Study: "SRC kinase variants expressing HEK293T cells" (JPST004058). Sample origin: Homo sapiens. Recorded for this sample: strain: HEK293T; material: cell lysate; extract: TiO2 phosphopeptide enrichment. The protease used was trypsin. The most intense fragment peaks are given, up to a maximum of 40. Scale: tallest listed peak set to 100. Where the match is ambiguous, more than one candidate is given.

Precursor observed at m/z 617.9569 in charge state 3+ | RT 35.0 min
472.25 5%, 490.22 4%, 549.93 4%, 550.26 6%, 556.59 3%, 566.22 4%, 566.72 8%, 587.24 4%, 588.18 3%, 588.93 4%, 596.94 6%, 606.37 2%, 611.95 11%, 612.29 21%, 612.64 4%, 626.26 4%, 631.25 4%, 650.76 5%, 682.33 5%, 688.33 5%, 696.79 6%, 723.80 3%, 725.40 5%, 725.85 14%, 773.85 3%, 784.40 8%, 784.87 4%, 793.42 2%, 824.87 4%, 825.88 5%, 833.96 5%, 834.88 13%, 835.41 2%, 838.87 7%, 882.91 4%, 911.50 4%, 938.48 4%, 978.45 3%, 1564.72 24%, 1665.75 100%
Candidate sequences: {"SVTDSIRDEY[Phospho]AFLQK": "moderate"}
Identified fragments:
606.37  y5+
978.45  y7+
1564.72  y12+
1665.75  y13+
882.91  y14++
490.22  b5+
773.85  y12-H2O++
824.87  y13-NH3++
650.76  b11-NH3++
723.80  b12-H2O++
611.95  prec-H2O+++
612.29  prec-NH3+++